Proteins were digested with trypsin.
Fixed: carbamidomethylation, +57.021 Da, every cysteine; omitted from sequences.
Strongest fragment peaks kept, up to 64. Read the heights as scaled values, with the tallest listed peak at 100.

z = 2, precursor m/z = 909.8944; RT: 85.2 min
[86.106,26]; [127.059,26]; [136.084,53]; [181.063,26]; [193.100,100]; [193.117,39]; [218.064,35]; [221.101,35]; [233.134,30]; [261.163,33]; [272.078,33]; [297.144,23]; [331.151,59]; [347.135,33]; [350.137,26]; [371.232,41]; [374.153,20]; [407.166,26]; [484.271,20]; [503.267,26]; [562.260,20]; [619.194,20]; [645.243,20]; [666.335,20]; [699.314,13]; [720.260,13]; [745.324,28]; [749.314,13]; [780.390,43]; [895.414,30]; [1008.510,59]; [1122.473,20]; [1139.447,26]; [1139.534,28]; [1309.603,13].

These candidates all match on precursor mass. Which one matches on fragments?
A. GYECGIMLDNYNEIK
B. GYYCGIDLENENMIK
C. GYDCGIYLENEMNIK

Candidate A, GYECGIMLDNYNEIK. How many b and y ions match? 9 for A, 1 for B and 1 for C.

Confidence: 99%
Peak assignments: 193.100 -> a2 | 221.101 -> b2 | 350.137 -> b3 | 371.232 -> y3-H2O | 503.267 -> y4 | 666.335 -> y5 | 780.390 -> y6 | 895.414 -> y7 | 1008.510 -> y8 | 1122.473 -> y9-NH3 | 1139.534 -> y9 | 1309.603 -> y11